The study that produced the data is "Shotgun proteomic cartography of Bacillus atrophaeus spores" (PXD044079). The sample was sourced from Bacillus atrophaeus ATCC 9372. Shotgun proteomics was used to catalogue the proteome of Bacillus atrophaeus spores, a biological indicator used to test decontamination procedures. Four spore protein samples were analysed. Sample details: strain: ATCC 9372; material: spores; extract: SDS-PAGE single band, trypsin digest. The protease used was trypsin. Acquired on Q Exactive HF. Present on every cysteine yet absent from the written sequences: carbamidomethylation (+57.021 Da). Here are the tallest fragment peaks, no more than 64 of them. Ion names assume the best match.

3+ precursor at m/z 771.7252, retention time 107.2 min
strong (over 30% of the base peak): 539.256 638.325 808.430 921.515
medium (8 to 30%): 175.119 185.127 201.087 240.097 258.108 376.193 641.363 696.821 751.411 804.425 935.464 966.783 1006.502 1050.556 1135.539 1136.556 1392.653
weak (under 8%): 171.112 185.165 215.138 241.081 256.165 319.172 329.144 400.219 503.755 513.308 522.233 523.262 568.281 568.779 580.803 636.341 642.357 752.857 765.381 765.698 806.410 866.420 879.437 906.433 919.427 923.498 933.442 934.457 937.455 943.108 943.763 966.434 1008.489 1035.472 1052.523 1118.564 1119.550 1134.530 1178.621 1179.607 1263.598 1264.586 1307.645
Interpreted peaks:
175.119	y1
319.172	y3
376.193	y4
539.256	y5
638.325	y6
751.411	y7
808.430	y8
921.515	y9
1050.556	y10
1178.621	y11
1307.645	y12
400.219	b4
513.308	b5
641.363	b7
804.425	b8
935.464	b9
1006.502	b10
503.755	b10(2+)
1135.539	b11
568.281	b11(2+)
1263.598	b12
1392.653	b13
696.821	b13(2+)
522.233	y5-17
580.803	y11-18(2+)
879.437	b17-17(2+)
171.112	internal LG
201.087	internal AE
240.097	internal EQ-18
258.108	internal EQ
329.144	internal AEQ
568.779	b11(2+) isotope
ID: KAAELGAYMAEQEIGLVYGGSR
Est. probability: 99%
Other possibilities: none
Modified residues: none; Calculated monoisotopic mass: 2312.1471 Da; Precursor mass error: +2.9 ppm; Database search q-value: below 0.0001; Organism: Bacillus atrophaeus; Order not fixed by the main ion series: K1-E4, G6-A7, G20-S21